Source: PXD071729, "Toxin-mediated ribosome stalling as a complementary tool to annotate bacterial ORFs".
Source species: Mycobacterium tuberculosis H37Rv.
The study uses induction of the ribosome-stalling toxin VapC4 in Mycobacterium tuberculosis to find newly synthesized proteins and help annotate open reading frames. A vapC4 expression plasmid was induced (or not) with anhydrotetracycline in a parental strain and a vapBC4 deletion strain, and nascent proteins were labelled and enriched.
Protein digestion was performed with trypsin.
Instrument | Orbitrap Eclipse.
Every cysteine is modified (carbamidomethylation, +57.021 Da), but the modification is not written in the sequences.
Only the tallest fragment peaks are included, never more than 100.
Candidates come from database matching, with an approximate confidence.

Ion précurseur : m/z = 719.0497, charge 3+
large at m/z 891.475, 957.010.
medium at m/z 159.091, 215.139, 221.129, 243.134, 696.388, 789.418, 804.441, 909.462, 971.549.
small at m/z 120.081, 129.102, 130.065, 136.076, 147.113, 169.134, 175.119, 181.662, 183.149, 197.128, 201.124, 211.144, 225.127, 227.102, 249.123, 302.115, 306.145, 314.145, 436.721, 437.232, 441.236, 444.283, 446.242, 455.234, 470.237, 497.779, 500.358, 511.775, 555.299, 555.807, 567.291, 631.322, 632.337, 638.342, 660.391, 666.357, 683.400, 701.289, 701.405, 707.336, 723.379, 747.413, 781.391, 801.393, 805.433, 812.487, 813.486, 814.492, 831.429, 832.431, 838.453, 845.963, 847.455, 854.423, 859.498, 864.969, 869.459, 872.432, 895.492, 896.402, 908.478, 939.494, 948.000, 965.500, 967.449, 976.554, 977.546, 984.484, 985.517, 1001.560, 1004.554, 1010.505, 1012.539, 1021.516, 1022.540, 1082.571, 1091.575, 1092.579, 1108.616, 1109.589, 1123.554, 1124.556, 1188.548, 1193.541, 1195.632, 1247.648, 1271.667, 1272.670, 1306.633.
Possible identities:
1. LEPSERPVGWLSGSCLLVR 99%
Modified residues: only the fixed ones
Molecular formula: C95H155N27O28S
Calculated mass: 2154.1256 Da
Precursor mass error: +0.8 ppm
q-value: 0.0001
Explained peaks: 159.091 -> W immonium, 169.134 -> int(PV-CO), 175.119 -> y1, 197.128 -> int(PV), 201.124 -> int(LS), 215.139 -> a2, 225.127 -> b2-H2O, 227.102 -> int(EP), 243.134 -> b2, 437.232 -> y8-H2O²⁺, 446.242 -> y8²⁺, 470.237 -> int(PSER), 500.358 -> y4, 567.291 -> b10-H2O²⁺, 638.342 -> y17³⁺, 660.391 -> y5, 666.357 -> int(PSERPV), 747.413 -> y6, 804.441 -> y7, 864.969 -> y15²⁺, 891.475 -> y8, 908.478 -> b8, 948.000 -> y17-H2O²⁺, 957.010 -> y17²⁺, 965.500 -> b9, 1004.554 -> y9, 1012.539 -> y18-H2O²⁺, 1021.516 -> y18²⁺, 1247.648 -> y11